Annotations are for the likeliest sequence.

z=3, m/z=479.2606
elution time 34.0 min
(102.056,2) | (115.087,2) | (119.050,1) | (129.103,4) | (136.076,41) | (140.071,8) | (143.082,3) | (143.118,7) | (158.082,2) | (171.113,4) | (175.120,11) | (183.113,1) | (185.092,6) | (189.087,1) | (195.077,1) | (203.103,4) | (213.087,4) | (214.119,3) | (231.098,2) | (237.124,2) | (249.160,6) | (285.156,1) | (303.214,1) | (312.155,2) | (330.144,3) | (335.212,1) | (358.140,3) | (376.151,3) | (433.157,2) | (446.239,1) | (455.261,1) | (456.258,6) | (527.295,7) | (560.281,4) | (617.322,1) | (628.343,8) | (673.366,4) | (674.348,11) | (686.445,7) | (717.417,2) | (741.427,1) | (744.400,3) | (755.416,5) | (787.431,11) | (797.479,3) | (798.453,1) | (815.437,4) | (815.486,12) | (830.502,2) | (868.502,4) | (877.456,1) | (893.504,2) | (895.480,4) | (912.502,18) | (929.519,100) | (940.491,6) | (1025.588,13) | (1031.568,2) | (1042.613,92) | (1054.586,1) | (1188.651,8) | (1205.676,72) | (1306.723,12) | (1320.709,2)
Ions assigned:
102.056: a1
136.076: immonium Y
175.120: y1
203.103: a2
213.087: b2-H2O
231.098: b2
303.214: y2
335.212: y5-NH3(2+)
376.151: b3-H2O
456.258: y7-H2O(2+)
686.445: y5
797.479: y6-H2O
798.453: y6-NH3
815.486: y6
912.502: y7-NH3
1025.588: y8-NH3
1042.613: y8
1188.651: y9-NH3
1205.676: y9
1306.723: y10
Peptide matches: {"ETYLNENLRKR": "99%"}
Modifications: none
Calculated monoisotopic mass: 1434.7579 Da
Precursor error: +1.4 ppm
Bonds covered: 7 of 10
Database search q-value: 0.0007
Taxon: Homo sapiens
Measured neutral mass: 1434.760 Da

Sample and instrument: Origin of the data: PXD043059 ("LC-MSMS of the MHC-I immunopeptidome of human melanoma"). The sample was sourced from Homo sapiens. Sample details: extract: MHC class I immunoprecipitated peptides. No enzymatic digestion preceded the measurement of these peptides. What were the spectra measured on? orbitrap.